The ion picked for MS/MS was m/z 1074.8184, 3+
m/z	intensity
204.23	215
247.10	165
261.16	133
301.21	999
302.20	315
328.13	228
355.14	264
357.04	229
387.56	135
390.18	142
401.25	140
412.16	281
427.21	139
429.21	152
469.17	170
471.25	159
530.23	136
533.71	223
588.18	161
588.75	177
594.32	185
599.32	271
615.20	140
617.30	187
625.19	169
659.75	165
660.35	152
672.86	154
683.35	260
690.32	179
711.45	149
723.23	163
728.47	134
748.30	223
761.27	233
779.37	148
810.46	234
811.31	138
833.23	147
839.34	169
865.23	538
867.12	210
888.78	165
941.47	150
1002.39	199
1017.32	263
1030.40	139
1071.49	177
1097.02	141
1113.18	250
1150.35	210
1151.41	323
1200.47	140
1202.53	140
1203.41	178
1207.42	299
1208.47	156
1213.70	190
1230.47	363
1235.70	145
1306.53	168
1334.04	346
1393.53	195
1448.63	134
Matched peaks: 204.23 = y2+; 261.16 = b2+; 301.21 = y3+; 412.16 = y4-NH3+; 429.21 = y4+; 471.25 = b4-H2O+; 530.23 = y5+; 599.32 = b5-H2O+; 617.30 = b5+; 690.32 = y6+; 748.30 = b6+; 779.37 = b14++; 833.23 = y16++; 1030.40 = b9+; 1097.02 = y21++; 1150.35 = y10+; 1202.53 = b23++ or a11+; 1207.42 = y11+; 1208.47 = y11+ iso1; 1230.47 = b11+
Plausible peptides:
1. EMVEQMKPGTVIVDMAAGQGGNC[+57.0215]EC[+57.0215]TQPGK	90%
Mods: carbamidomethylation on C23 and carbamidomethylation on C25
Chemical formula: C130H216N38O47S5
Explained intensity: 35%
Bond coverage: 13 of 29
Protein: NAD(P) transhydrogenase subunit alpha part 1 (Tery_4705, Q10VQ6)
Protein's organism: Trichodesmium erythraeum
Residues the ladder does not order: E1-M2, V3-Q5, K7-G9, T10-V11, I12-D14, M15-Q19, G21-E24, G29-K30

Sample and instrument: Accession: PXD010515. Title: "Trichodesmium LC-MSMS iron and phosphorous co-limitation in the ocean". Organism: Trichodesmium erythraeum IMS101. Enzyme used for proteolysis: trypsin. Instrument used: Orbitrap Fusion. Expect fragment mass errors of up to 0.5 m/z.